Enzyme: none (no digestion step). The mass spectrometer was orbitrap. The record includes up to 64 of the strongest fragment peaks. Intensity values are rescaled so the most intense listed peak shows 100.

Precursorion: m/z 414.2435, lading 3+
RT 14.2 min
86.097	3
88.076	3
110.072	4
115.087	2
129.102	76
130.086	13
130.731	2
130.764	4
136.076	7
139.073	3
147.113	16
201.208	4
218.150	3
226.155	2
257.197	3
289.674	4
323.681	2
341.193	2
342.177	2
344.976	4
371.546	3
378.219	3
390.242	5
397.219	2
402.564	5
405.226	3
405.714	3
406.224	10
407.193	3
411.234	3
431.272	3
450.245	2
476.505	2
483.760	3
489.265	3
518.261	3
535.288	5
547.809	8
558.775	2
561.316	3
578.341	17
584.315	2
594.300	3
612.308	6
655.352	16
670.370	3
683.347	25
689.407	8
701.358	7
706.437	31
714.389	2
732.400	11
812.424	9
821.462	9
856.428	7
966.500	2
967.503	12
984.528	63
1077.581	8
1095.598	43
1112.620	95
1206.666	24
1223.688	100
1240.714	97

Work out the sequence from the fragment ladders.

The 3+ precursor ion, m/z 414.2435, has neutral mass 1239.709 Da.

Stepping through the y ions from the C-terminus, beginning from water plus a proton (19.018):
y1 147.113: +128.095 = K
y3 431.272: +284.159 = a gap that may be Q + R (this step gives no order)
y4 578.341: +147.069 = F
y5 706.437: +128.096 = K
y6 821.462: +115.025 = D
y7 984.528: +163.066 = Y
y8 1112.620: +128.092 = K
What is left from the last y ion to MH+: 128.10 = K

b ions: N-terminus first, starting mass one proton (1.007):
b2 257.197: +256.190 = possibly K + K
b4 535.288: +278.091 = a gap that may be D + Y, or F + M, or M + M(+15.99) (this step gives no order)

Combined: KKYDKF<284.159>K. These steps give only the mass of each gap.

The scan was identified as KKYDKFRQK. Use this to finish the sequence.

The gap of 284.159 is RQ, calculated 284.160.
The peptide's calculated mass is 1239.709 Da.

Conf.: 99%
Assignments: 129.102 [b2^2+], 130.086 [y1-NH3], 136.076 [Y immonium], 147.113 [y1], 257.197 [b2], 289.674 [y4^2+], 323.681 [b5-NH3^2+], 371.546 [y8^3+], 397.219 [b6-NH3^2+], 407.193 [int. KYD], 411.234 [y6^2+], 431.272 [y3], 483.760 [y7-H2O^2+], 518.261 [b4-NH3], 535.288 [b4], 547.809 [b8^2+], 561.316 [y4-NH3], 578.341 [y4], 689.407 [y5-NH3], 706.437 [y5], 821.462 [y6], 967.503 [y7-NH3], 984.528 [y7], 1077.581 [b8-NH3], 1095.598 [y8-NH3], 1112.620 [y8], 1240.714 [prec]